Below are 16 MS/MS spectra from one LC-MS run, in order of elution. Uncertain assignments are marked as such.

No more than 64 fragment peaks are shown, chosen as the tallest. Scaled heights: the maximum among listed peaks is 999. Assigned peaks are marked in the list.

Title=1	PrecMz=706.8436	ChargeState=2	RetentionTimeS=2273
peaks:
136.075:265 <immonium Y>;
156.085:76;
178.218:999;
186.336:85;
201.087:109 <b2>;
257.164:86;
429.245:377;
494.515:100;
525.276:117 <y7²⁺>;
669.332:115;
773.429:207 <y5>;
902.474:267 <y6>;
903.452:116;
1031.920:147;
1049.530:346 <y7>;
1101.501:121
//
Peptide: EAYFEK(+114.04)QQQK
Confidence: 0.85
Bonds covered: 4 of 9
Taxon: Homo sapiens
Neutral mass: 1411.673 Da

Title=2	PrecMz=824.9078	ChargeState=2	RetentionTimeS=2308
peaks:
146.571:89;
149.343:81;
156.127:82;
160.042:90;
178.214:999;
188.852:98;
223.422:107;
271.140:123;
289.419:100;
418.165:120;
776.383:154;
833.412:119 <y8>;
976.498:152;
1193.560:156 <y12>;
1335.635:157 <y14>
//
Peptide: AK(+114.04)AAAM(+15.99)AAAAAETSQR
Confidence: 0.60
Neutral mass: 1647.801 Da

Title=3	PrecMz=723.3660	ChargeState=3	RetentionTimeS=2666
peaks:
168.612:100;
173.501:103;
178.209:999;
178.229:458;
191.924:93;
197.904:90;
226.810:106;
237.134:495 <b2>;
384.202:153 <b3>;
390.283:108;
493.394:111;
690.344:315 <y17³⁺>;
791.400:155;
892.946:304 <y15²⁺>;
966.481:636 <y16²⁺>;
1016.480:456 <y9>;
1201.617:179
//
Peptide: VHFGFHK(+114.04)GKPESC(+57.02)AVTPR
Confidence: 0.45
Alternative assignments: VHFGFHKGK(+114.04)PESC(+57.02)AVTPR, probability 0.15
The fragments leave the site open.
Neutral mass: 2167.076 Da

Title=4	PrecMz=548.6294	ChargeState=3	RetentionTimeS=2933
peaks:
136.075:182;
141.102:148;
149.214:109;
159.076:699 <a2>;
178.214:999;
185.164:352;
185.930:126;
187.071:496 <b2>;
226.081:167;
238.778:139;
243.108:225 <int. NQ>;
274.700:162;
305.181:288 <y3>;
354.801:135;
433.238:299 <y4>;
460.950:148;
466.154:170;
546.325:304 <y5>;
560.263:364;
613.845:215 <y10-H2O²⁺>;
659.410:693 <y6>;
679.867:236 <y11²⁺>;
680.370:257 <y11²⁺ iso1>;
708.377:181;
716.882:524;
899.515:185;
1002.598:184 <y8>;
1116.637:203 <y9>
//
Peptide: DAVNQNTK(+114.04)LLQSAK
Confidence: 0.99
Bonds covered: 8 of 13
Taxon: Homo sapiens
Neutral mass: 1642.866 Da

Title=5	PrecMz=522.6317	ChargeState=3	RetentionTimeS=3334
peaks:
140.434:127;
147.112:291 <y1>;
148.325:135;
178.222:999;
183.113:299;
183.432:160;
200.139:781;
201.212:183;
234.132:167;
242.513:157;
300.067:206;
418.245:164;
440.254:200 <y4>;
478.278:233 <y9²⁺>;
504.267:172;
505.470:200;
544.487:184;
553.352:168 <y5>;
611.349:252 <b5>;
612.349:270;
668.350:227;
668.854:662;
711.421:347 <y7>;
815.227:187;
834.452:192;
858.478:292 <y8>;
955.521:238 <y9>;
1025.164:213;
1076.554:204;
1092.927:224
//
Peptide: TGK(+114.04)PLPFGTLGVHK
Confidence: 0.90
Bonds covered: 6 of 13
Taxon: Homo sapiens
Neutral mass: 1564.873 Da

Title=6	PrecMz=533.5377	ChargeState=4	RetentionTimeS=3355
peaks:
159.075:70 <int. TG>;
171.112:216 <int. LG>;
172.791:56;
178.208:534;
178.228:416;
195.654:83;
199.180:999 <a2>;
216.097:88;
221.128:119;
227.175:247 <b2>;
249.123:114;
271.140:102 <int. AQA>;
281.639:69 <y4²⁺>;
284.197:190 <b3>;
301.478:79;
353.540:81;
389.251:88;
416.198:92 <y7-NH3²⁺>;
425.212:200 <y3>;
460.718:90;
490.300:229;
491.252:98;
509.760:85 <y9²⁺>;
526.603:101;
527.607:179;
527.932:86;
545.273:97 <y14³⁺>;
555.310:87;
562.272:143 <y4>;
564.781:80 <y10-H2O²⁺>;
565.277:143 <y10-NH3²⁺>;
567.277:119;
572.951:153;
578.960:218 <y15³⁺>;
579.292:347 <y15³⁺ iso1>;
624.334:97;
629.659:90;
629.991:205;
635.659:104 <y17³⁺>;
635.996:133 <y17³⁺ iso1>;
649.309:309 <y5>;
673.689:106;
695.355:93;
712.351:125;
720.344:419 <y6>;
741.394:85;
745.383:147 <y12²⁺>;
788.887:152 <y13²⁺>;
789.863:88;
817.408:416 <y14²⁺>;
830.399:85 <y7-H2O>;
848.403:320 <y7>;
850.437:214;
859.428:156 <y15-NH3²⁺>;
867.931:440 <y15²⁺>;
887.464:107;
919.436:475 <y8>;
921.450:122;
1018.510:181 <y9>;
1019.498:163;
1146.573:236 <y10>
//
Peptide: LLGLTGSTK(+114.04)QVAQASHSYR
Confidence: 0.99
Bonds covered: 14 of 18
Taxon: Homo sapiens
Neutral mass: 2130.122 Da

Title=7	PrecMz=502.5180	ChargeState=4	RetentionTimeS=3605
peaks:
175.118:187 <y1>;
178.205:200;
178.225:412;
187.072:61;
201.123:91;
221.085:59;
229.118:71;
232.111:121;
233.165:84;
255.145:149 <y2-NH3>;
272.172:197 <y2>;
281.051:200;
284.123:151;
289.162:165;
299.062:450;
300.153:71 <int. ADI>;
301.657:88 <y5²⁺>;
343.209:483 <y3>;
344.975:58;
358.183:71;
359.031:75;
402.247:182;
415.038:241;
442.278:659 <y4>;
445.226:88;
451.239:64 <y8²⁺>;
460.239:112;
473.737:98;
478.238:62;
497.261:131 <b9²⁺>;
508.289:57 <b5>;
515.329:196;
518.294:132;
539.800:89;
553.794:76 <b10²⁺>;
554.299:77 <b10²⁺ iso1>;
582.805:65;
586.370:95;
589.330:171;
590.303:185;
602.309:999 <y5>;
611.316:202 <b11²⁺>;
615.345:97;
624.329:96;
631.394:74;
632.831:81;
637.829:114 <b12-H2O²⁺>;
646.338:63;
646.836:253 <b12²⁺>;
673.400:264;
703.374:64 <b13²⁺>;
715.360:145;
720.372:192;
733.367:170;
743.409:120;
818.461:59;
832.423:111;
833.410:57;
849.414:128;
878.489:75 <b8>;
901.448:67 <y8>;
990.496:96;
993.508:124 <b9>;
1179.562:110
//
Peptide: LGVHTK(+114.04)GADIDALC(+57.02)VAPR
Confidence: 0.99
Bonds covered: 11 of 17
Neutral mass: 2006.043 Da

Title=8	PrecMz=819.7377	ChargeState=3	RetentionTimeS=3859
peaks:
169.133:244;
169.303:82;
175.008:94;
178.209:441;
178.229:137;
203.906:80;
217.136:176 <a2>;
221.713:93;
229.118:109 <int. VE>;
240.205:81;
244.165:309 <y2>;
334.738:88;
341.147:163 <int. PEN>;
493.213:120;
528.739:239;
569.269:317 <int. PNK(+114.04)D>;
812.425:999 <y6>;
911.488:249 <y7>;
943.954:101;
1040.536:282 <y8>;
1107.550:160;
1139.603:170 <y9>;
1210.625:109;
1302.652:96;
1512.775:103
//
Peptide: LMPENPTYAETAVEVPNK(+114.04)DPK
Confidence: 0.90
Bonds covered: 5 of 20
Taxon: Homo sapiens
Neutral mass: 2456.191 Da

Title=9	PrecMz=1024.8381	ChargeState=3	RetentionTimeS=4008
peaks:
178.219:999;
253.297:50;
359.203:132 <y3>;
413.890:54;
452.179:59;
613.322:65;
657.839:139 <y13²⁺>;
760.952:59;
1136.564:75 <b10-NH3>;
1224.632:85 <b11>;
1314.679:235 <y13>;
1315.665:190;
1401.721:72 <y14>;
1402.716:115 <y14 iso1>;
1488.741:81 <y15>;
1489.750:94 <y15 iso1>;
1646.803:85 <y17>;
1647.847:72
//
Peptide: QEIQEGQINIAMASASSPASSGGSGK(+114.04)LPSR
Confidence: 0.60
Neutral mass: 3071.492 Da

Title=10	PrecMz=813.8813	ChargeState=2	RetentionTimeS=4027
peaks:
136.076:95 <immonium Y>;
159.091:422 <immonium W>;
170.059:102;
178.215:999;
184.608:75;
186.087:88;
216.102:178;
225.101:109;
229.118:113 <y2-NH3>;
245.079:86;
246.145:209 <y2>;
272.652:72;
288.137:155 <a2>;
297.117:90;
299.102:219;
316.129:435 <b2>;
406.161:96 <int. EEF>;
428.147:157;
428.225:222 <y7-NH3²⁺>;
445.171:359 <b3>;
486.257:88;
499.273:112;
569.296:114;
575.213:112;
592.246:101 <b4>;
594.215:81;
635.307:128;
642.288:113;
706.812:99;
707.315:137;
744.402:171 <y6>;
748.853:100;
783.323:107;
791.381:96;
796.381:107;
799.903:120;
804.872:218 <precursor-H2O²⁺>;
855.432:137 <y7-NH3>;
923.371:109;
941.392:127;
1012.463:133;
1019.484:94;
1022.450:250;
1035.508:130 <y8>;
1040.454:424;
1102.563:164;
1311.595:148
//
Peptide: WEEFYQGK(+114.04)QANL
Confidence: 0.90
Bonds covered: 5 of 11
Taxon: Homo sapiens
Neutral mass: 1625.748 Da

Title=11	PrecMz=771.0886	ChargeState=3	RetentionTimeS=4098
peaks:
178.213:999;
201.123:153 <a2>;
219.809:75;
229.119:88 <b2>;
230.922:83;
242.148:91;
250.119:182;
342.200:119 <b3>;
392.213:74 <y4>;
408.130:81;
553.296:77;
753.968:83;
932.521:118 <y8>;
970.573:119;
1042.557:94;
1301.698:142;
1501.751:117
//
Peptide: EVIDLLKPDQVEGIQK(+114.04)SGTK
Confidence: 0.55
Neutral mass: 2310.244 Da

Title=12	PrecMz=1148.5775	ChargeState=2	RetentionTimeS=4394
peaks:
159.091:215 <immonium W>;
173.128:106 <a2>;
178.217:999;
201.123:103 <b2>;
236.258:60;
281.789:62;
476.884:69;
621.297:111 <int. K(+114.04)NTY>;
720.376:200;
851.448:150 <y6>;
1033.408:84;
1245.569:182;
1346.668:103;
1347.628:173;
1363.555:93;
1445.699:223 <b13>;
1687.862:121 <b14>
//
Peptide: TVWSSGDDKEQLVK(+114.04)NTYVL
Confidence: 0.55
Neutral mass: 2295.140 Da

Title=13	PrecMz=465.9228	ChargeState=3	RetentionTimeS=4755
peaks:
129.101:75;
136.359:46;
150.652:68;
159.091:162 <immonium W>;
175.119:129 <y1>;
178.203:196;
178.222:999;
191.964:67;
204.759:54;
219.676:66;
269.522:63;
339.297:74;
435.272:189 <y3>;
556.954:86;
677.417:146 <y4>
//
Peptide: QFWSGLK(+114.04)LFR
Confidence: 0.90
Bonds covered: 3 of 9
Taxon: Homo sapiens
Neutral mass: 1394.747 Da

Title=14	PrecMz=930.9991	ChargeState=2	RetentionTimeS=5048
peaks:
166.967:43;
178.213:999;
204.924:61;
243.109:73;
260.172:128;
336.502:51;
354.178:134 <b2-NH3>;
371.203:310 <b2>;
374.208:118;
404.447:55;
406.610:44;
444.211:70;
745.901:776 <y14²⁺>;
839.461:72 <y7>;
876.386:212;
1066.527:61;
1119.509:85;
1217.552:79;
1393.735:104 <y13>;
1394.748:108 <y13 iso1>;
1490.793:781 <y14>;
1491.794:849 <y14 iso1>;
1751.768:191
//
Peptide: K(+114.04)QPPSDAALTMLSFIK
Confidence: 0.60
Neutral mass: 1859.984 Da

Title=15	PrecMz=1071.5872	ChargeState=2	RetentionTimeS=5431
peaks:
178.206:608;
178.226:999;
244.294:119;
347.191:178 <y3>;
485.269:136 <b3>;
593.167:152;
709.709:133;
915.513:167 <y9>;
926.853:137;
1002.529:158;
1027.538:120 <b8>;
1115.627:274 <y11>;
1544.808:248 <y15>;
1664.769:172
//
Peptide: K(+114.04)LELSDNIISGGLEVLAEK
Confidence: 0.90
Bonds covered: 5 of 18
Taxon: Homo sapiens
Neutral mass: 2141.160 Da

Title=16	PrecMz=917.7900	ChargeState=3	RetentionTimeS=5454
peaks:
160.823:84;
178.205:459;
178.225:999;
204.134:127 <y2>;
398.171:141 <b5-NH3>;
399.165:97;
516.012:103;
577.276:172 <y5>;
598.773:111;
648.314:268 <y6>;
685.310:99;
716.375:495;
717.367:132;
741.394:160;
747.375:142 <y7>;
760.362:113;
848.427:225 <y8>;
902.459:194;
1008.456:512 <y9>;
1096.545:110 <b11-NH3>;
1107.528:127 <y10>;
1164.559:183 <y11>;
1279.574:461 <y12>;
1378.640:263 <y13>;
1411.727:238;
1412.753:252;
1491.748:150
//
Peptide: QATGGAAK(+114.04)VSQFLVDGVC(+57.02)TVANC(+57.02)VGK
Confidence: 0.90
Bonds covered: 10 of 25
Taxon: Homo sapiens
Neutral mass: 2750.348 Da

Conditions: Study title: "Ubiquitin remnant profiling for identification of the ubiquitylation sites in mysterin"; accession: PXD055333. Origin (species): Homo sapiens. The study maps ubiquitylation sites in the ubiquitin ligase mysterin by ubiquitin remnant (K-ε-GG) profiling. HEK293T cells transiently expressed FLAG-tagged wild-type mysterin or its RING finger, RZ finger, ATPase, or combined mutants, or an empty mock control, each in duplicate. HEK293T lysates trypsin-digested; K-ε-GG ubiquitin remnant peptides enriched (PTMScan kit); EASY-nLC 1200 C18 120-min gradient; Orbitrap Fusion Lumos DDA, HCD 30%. The protease here was trypsin. Instrument used: Orbitrap Fusion Lumos. Fragmentation used: HCD.